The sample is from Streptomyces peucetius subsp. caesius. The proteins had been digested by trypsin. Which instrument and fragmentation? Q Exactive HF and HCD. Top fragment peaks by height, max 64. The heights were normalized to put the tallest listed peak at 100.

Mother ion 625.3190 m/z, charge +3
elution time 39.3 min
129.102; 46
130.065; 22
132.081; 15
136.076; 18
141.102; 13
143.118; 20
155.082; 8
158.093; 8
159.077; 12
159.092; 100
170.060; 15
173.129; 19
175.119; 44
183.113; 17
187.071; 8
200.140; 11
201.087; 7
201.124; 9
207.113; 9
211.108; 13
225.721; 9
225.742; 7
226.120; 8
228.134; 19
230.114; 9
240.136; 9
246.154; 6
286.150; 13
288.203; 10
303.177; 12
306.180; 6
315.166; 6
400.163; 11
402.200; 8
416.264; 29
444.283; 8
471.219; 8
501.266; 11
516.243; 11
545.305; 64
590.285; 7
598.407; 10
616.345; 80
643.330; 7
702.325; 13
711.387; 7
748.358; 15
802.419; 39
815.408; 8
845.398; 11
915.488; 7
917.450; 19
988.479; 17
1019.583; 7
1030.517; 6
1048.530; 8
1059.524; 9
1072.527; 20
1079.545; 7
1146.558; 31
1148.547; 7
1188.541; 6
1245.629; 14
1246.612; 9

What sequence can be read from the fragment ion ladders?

The precursor is at m/z 625.3190, its charge is 3+, and its neutral mass is 1872.935 Da.

We read the y series from the C-terminus, starting from water plus a proton (19.018):
y1 175.119: +156.101 = R
y2 303.177: +128.058 = Q
y3 416.264: +113.087 = L/I
y4 545.305: +129.041 = E
y5 616.345: +71.040 = A
y6 802.419: +186.074 = W
y7 917.450: +115.031 = D
y8 988.479: +71.029 = A
y9 1059.524: +71.045 = A
y10 1146.558: +87.034 = S
y11 1245.629: +99.071 = V
From the final y ion to the full peptide (MH+): 628.31 = an unread stretch

b series, read from the N-terminus, starting from a proton (1.007):
b2 228.134: +227.127 = perhaps A + R, or L/I + N, or Q + V (order unknown)
b3 315.166: +87.032 = S
b(n) 1072.527: +757.361 = an unread stretch

The complement of y 1245.629 lies 314.15 from b 315.166: perhaps K + W, or Q + W (order unknown)

Reading, N- to C-terminus: <gap 227.127>S<gap 314.15>VSAADWAELQR (unresolved stretches are given as masses). Leu and Ile weigh the same, so both are written L.

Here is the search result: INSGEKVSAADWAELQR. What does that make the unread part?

IN accounts for the 227.127 gap (calc. 227.127).
GEK accounts for the 314.15 gap (calc. 314.159).
Its calculated mass is 1872.933 Da, and the precursor gives 1872.935.

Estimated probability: 99%
Ion assignments:
  158.093 y1-NH3
  159.077 internal-SA
  159.092 Imm-W
  175.119 y1
  187.071 internal-GE
  200.140 a2
  201.087 internal-AE
  211.108 b2-NH3
  228.134 b2
  230.114 internal-SAA
  286.150 y2-NH3
  303.177 y2
  315.166 b3
  402.200 internal-SGEK
  416.264 y3
  545.305 y4
  616.345 y5
  802.419 y6
  815.408 y15-NH3++
  917.450 y7
  988.479 y8
  1059.524 y9
  1072.527 b11
  1146.558 y10
  1245.629 y11